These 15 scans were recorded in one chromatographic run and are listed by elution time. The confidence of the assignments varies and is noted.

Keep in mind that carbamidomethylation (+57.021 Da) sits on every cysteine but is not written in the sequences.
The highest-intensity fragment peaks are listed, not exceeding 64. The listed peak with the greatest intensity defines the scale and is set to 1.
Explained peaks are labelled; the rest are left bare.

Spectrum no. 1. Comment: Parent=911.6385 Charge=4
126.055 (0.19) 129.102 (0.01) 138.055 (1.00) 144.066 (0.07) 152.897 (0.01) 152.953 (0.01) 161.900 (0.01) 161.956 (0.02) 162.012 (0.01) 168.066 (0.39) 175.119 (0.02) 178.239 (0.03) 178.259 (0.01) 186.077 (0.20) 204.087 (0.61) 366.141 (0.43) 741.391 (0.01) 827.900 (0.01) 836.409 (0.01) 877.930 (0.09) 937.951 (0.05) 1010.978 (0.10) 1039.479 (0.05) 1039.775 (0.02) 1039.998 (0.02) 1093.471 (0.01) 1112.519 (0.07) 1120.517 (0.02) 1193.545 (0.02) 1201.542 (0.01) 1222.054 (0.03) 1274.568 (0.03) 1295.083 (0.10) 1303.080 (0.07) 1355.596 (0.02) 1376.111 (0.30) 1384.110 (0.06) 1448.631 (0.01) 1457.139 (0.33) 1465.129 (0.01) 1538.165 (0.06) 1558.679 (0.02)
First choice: unidentified

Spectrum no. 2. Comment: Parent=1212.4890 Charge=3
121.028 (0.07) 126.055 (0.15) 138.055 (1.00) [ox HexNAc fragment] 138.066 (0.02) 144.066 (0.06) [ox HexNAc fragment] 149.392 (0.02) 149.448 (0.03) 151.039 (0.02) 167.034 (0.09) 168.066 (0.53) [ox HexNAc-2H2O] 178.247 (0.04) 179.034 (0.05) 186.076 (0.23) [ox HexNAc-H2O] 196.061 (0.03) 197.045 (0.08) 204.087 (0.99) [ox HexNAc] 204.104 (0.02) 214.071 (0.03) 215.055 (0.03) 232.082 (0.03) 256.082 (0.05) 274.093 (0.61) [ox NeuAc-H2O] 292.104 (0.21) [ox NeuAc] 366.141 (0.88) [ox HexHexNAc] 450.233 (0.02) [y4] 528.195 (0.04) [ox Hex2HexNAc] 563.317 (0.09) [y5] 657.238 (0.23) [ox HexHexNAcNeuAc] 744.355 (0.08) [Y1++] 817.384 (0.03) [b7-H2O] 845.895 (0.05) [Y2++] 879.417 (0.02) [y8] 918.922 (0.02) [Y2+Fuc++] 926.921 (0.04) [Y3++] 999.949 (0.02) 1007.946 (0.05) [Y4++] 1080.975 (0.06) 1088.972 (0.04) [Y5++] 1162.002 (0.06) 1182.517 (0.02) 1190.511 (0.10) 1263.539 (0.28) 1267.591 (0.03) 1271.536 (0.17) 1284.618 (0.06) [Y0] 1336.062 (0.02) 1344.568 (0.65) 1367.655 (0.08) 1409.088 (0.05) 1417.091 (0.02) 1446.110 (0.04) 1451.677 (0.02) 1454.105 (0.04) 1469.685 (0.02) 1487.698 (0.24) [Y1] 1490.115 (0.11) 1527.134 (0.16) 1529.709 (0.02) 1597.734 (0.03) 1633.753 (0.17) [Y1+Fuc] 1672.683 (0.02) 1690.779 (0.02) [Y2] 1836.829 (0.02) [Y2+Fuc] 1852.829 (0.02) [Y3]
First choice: YKN(HexNAc4Hex5Fuc1NeuAc2)NSDISSTR
Reliability: highly likely
Modifications: an N-glycan of composition HexNAc4Hex5Fuc1NeuAc2 on N3
Chemical formula: C142H231N23O86
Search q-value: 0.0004

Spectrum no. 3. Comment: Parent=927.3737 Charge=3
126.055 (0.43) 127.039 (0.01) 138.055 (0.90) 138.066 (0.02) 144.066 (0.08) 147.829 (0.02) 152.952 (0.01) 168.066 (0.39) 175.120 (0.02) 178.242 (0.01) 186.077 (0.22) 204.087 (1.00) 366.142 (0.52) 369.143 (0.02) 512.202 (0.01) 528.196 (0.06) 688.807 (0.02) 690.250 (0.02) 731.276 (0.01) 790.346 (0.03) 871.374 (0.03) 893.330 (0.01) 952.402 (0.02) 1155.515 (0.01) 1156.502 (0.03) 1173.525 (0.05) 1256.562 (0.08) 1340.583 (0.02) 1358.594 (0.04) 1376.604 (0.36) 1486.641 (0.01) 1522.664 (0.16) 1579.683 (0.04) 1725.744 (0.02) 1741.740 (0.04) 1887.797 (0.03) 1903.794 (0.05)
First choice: no confident match

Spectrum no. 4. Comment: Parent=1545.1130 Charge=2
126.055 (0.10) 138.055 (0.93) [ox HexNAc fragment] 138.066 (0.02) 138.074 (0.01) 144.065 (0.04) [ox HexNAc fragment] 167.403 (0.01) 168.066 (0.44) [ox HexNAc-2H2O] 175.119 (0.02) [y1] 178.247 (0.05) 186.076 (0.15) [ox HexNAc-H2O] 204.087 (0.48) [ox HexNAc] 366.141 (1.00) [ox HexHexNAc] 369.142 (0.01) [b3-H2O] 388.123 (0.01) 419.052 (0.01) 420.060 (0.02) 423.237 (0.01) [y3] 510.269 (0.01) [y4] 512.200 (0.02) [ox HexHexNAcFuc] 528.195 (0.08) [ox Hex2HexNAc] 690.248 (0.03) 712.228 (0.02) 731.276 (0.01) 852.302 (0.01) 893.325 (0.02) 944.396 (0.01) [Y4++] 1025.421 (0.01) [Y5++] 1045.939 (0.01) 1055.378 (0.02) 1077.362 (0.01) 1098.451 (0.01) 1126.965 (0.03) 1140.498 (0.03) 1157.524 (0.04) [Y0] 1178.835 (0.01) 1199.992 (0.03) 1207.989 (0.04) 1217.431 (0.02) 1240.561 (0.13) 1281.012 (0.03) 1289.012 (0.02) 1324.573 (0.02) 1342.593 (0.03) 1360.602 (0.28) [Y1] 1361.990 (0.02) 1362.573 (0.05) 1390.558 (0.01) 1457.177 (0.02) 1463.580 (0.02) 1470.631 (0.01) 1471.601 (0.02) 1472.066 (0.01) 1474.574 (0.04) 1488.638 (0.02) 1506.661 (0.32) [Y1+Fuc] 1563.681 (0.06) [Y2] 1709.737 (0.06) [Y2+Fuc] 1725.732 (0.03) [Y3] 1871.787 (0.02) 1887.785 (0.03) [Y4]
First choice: EEQFN(HexNAc4Hex6Fuc1)STFR isolated at M+1
Reliability: highly likely
Modifications: an N-glycan of composition HexNAc4Hex6Fuc1 on N5
Chemical formula: C124H194N18O72
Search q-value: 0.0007

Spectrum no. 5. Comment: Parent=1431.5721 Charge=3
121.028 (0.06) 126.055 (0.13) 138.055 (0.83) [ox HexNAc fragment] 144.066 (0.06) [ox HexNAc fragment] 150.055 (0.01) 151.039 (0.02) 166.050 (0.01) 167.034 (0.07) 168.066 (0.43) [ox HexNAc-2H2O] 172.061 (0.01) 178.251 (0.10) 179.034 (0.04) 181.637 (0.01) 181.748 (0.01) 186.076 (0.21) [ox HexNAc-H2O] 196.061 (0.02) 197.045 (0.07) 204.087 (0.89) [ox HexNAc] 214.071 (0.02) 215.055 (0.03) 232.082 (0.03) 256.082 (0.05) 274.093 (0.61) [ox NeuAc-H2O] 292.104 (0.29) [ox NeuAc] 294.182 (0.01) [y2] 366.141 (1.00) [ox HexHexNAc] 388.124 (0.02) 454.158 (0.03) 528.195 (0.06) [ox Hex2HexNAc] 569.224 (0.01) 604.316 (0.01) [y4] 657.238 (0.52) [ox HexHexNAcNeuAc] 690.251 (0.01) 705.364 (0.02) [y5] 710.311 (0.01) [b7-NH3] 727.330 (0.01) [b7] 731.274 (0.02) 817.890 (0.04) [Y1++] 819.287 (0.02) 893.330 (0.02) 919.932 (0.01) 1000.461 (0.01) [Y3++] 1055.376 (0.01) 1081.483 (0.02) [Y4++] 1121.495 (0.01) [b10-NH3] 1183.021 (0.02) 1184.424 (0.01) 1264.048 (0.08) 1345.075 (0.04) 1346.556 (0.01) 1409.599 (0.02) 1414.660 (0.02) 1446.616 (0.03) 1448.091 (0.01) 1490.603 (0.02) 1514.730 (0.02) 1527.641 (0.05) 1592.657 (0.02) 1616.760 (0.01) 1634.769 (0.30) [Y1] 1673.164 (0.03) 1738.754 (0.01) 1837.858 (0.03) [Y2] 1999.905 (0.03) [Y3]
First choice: LNAENN(HexNAc5Hex6NeuAc3)ATFYFK
Reliability: highly likely
Modifications: an N-glycan of composition HexNAc5Hex6NeuAc3 on N6
Chemical formula: C175H270N24O99
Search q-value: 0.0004

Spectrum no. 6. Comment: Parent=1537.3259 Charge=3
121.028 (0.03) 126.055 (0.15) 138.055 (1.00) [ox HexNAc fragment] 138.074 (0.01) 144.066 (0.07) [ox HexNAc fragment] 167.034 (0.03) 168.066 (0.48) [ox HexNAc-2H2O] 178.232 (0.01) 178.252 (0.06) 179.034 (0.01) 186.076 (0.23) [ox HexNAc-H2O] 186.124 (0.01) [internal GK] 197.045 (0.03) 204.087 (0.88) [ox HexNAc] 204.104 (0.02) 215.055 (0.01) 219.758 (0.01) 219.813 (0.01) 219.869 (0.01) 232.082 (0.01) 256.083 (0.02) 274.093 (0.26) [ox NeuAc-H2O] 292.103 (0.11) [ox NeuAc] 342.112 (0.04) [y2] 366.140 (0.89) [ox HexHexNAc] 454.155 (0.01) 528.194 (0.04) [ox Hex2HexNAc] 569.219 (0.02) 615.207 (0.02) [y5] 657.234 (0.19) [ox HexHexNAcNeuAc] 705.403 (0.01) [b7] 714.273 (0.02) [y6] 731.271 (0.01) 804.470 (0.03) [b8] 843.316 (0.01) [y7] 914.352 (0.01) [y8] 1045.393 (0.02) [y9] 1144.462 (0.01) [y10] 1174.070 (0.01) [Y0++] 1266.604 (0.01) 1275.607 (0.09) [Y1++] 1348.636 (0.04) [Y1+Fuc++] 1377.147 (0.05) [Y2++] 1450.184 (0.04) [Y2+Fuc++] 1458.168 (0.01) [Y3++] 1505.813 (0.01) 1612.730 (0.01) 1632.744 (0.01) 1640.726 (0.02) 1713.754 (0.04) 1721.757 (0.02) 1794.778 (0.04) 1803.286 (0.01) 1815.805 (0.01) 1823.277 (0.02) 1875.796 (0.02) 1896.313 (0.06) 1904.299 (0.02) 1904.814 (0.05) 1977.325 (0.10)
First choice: LAGKPTHVN(HexNAc5Hex5Fuc1NeuAc1)VSVVMAEVDGTCY
Reliability: highly likely
Modifications: an N-glycan of composition HexNAc5Hex5Fuc1NeuAc1 on N9
Chemical formula: C188H305N33O95S2
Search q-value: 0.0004

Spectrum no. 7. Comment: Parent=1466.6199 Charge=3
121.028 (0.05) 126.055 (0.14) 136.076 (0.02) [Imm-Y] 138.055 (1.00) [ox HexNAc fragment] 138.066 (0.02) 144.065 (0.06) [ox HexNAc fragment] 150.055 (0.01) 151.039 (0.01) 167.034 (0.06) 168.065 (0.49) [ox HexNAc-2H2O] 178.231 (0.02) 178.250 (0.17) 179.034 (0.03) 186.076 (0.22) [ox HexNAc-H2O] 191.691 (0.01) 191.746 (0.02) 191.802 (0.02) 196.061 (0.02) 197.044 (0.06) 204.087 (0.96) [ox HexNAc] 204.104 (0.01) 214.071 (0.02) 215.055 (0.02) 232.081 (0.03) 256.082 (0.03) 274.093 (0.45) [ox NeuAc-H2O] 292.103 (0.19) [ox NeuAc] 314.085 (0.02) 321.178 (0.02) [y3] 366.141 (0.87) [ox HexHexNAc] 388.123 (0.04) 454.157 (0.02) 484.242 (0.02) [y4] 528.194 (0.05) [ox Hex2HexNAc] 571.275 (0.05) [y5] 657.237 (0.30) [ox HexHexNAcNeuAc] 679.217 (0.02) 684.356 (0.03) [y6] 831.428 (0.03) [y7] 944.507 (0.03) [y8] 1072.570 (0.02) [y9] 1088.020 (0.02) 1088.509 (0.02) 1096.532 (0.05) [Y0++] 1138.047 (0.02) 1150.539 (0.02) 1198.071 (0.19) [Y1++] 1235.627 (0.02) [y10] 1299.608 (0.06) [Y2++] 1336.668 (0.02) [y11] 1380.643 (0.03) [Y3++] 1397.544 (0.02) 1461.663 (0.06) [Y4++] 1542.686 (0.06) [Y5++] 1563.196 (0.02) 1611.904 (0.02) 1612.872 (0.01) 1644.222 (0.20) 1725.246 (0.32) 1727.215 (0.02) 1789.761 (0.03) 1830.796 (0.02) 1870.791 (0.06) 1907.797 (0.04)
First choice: FSYSKN(HexNAc4Hex5NeuAc2)ETYQLFLSYSSK isolated at M+1
Reliability: highly likely
Modifications: an N-glycan of composition HexNAc4Hex5NeuAc2 on N6
Chemical formula: C186H282N28O93
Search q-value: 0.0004

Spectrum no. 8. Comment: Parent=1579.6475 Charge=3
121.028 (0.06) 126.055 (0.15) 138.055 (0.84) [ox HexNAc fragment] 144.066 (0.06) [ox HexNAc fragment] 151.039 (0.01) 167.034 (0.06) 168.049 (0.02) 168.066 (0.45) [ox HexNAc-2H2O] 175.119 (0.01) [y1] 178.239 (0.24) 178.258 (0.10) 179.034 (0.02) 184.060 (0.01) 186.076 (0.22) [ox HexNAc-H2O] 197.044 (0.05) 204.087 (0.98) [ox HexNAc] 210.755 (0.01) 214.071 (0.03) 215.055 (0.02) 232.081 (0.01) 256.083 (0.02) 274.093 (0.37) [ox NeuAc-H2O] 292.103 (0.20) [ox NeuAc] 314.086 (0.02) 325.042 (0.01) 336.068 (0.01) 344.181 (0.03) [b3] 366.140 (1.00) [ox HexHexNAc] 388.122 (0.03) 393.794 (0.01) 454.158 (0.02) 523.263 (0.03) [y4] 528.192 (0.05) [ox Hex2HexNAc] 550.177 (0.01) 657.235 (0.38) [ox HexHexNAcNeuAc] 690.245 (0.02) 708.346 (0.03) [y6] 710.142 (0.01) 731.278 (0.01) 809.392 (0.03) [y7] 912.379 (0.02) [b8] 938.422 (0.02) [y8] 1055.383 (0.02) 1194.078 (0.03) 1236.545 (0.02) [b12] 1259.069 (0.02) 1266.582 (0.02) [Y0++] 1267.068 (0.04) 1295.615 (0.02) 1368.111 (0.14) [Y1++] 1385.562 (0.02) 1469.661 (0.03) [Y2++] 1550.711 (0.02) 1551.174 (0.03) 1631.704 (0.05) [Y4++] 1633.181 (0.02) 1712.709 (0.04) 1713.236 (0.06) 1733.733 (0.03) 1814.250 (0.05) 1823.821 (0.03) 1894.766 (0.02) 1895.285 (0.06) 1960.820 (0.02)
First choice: TELFSSSCPGGIMLN(HexNAc4Hex5NeuAc2)ETGQGYQR
Reliability: highly likely
Modifications: an N-glycan of composition HexNAc4Hex5NeuAc2 on N15
Chemical formula: C190H302N36O99S2
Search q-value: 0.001

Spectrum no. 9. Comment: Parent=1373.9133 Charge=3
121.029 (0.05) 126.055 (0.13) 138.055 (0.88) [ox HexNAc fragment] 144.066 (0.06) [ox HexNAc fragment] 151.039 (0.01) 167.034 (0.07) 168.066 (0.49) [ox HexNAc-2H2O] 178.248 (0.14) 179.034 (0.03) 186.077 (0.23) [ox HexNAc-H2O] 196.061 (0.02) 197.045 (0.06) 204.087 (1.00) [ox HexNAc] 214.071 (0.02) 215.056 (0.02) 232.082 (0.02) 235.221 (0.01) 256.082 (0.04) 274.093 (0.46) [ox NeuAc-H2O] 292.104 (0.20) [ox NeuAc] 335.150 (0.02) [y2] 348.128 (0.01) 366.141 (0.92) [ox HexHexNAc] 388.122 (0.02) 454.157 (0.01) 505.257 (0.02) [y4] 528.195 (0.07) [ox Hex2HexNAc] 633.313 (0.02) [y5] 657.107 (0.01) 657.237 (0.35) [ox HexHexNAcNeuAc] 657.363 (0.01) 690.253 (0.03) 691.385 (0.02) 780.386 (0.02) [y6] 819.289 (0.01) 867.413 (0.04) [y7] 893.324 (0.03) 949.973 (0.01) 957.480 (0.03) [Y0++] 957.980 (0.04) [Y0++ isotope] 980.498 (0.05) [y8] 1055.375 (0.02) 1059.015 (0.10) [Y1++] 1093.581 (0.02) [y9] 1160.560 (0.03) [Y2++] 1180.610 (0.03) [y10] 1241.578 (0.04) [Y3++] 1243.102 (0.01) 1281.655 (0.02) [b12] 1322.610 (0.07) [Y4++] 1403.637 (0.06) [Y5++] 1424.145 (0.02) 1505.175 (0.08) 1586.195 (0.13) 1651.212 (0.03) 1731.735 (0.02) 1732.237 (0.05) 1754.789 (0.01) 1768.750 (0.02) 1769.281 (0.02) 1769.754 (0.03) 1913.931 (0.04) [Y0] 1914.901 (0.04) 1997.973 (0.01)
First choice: LGYNAN(HexNAc4Hex5NeuAc2)TSILSFQAVCR isolated at M+1
Reliability: highly likely
Modifications: an N-glycan of composition HexNAc4Hex5NeuAc2 on N6
Chemical formula: C167H268N30O87S
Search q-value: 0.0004

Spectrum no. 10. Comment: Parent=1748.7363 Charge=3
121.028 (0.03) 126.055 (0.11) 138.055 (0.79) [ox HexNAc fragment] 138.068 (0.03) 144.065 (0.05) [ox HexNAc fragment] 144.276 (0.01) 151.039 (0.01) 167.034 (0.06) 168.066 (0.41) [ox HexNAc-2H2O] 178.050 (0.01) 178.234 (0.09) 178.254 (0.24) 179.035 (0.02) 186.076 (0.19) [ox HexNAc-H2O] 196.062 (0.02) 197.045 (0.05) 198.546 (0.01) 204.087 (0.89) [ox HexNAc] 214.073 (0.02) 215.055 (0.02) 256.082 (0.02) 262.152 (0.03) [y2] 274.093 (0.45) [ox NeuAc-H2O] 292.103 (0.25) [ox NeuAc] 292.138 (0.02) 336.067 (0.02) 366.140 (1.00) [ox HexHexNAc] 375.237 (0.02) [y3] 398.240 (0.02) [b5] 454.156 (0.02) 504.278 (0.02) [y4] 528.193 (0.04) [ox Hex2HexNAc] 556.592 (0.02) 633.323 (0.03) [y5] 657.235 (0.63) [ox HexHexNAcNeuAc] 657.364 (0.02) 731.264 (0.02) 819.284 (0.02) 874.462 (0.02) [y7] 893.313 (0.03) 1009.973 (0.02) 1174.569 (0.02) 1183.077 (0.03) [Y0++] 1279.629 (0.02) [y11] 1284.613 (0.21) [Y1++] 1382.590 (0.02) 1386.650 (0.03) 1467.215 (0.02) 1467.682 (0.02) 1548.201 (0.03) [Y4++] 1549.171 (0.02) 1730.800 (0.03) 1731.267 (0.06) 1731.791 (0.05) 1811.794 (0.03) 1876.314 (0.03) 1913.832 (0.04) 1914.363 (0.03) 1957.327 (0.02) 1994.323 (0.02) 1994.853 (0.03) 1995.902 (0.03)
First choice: AALAAFNAQNNGSNFQLEEISR, glycosylated (about 2879 Da of glycan, composition uncertain)
Reliability: highly likely

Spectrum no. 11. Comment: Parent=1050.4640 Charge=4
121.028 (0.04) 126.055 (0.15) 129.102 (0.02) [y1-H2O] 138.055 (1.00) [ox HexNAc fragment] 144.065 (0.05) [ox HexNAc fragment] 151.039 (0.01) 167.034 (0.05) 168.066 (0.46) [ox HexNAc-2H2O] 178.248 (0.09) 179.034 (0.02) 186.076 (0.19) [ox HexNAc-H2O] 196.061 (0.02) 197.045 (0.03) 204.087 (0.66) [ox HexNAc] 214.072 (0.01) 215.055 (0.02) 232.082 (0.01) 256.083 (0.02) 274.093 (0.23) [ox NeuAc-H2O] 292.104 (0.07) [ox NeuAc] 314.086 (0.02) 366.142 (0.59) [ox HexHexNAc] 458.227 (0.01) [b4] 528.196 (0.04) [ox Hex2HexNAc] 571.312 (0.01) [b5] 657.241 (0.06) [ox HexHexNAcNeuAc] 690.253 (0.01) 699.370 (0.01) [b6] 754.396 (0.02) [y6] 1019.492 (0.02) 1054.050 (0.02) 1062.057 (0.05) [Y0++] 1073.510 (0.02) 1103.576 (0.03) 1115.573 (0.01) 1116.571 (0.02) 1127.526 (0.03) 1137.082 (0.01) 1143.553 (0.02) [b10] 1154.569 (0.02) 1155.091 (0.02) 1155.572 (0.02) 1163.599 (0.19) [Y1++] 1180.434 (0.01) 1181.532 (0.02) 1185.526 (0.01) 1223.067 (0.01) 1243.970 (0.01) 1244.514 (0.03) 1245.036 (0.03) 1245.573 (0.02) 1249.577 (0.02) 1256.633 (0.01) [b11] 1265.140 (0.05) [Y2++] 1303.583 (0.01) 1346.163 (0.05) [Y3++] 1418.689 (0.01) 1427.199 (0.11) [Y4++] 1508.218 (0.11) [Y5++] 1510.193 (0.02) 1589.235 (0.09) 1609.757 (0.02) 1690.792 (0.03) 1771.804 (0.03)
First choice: VDKDLQSLEDILHQVEN(HexNAc4Hex6NeuAc1)K
Reliability: highly likely
Modifications: an N-glycan of composition HexNAc4Hex6NeuAc1 on N17
Chemical formula: C170H280N30O91
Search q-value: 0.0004

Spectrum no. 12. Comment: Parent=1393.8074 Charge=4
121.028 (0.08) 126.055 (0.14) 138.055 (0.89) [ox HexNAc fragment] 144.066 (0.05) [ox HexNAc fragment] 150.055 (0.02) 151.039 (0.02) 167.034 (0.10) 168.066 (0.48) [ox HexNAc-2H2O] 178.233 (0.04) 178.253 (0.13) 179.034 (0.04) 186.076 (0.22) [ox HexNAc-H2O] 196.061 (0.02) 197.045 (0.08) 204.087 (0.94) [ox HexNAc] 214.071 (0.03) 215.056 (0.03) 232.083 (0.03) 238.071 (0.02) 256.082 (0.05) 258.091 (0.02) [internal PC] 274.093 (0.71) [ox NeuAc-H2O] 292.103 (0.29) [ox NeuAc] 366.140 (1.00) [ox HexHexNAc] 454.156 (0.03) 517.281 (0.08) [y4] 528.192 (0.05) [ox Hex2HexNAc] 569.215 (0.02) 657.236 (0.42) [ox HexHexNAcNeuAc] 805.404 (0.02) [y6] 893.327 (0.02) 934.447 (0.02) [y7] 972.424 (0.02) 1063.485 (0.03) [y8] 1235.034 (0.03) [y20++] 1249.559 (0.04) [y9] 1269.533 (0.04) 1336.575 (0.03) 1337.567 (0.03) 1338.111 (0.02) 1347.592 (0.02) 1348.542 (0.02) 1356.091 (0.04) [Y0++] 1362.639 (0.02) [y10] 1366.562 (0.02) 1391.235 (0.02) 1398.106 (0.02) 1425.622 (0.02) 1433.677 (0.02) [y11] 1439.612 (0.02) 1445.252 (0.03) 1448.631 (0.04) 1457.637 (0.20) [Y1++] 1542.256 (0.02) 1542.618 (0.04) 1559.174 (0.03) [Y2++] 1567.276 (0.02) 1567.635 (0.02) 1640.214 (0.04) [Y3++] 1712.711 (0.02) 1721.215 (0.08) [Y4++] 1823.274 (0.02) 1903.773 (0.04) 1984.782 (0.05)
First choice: ELPGVCN(HexNAc5Hex6NeuAc3)ETM(ox)MALWEECKPCLK
Reliability: highly likely
Modifications: an N-glycan of composition HexNAc5Hex6NeuAc3 on N7 and oxidation on M10
Chemical formula: C223H359N37O116S5
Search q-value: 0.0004

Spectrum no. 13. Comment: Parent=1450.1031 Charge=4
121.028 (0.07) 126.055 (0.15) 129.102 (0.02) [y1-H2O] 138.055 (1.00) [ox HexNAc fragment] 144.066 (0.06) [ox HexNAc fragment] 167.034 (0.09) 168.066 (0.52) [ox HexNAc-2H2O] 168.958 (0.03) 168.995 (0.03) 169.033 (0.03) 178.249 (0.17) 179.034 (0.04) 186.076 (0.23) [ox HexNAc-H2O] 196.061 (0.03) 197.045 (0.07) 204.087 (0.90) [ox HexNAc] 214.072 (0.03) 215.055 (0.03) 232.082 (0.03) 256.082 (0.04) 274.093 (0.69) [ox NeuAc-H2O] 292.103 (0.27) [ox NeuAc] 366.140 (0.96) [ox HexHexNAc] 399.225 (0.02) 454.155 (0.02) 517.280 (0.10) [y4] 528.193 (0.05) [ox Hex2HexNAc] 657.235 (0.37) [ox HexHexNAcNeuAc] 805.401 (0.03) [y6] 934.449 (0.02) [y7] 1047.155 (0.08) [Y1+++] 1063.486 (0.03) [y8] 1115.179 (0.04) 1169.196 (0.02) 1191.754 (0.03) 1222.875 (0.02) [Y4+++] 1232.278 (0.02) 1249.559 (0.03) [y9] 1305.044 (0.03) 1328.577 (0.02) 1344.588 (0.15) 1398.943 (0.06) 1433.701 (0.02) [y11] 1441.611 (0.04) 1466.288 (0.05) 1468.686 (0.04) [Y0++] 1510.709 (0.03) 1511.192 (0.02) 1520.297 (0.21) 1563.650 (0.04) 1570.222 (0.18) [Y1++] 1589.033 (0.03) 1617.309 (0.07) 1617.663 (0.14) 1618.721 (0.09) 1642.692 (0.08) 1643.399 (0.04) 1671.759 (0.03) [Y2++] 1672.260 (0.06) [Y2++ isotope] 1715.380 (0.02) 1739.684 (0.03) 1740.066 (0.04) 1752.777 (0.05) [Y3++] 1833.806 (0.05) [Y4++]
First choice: LKELPGVCN(HexNAc5Hex6NeuAc3)ETMMALWEECKPCLK
Reliability: highly likely
Modifications: an N-glycan of composition HexNAc5Hex6NeuAc3 on N9
Chemical formula: C235H382N40O117S5
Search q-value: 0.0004

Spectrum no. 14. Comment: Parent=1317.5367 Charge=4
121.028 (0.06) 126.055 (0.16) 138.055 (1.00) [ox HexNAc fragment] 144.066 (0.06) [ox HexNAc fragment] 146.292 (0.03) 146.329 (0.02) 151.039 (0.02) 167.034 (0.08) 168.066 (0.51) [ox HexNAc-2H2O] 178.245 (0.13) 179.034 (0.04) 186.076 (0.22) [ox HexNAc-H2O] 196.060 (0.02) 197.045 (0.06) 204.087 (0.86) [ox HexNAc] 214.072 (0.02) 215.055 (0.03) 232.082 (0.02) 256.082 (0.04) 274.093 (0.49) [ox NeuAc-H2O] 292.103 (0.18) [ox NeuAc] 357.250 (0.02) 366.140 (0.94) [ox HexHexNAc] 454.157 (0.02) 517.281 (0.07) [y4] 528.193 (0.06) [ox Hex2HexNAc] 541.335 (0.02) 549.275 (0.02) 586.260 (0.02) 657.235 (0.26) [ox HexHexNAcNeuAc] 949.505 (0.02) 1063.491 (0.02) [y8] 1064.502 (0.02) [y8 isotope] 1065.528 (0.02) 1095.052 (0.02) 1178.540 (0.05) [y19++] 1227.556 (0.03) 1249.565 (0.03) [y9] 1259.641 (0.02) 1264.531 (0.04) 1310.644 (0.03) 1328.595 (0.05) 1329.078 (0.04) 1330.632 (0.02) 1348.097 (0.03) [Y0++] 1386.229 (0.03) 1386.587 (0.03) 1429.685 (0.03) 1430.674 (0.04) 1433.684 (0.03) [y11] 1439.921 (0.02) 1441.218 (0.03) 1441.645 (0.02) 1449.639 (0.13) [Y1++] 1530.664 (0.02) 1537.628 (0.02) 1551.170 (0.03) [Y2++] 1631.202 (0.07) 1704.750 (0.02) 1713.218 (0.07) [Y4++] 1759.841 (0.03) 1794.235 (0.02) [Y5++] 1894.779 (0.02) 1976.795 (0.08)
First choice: ELPGVCN(HexNAc5Hex6NeuAc2)ETMMALWEECKPCLK isolated at M+2
Reliability: highly likely
Modifications: an N-glycan of composition HexNAc5Hex6NeuAc2 on N7
Chemical formula: C212H342N36O107S5
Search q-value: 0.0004

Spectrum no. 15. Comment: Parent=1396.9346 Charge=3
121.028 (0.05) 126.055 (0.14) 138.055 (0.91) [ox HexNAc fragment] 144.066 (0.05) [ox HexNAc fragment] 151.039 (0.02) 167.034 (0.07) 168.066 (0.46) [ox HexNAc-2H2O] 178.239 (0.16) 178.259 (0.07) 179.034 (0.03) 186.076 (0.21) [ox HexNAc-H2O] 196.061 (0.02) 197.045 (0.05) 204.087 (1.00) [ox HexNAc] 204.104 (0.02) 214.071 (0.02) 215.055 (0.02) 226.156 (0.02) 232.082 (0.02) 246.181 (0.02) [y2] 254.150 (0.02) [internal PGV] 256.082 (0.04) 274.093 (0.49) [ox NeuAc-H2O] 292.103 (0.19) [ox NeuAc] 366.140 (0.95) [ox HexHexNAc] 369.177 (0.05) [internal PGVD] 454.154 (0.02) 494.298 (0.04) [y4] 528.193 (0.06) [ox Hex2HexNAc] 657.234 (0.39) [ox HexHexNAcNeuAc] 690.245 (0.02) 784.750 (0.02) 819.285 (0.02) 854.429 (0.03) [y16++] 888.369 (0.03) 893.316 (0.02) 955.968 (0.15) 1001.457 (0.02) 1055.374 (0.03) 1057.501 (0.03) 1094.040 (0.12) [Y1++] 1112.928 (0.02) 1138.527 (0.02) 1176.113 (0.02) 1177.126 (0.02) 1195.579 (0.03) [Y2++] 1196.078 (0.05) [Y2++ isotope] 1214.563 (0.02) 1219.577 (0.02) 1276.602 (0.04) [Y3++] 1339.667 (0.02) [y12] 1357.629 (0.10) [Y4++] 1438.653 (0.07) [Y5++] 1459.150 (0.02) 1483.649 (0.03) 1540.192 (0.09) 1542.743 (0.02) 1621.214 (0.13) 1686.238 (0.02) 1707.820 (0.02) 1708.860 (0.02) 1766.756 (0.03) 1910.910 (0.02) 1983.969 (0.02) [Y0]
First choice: IYPGVDFGGEELN(HexNAc4Hex5NeuAc2)VTFVK
Reliability: highly likely
Modifications: an N-glycan of composition HexNAc4Hex5NeuAc2 on N13
Chemical formula: C177H274N26O89
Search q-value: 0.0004

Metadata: organism=Homo sapiens. The proteins underwent trypsin digestion. Spectra from Orbitrap Fusion Lumos, fragmentation method HCD.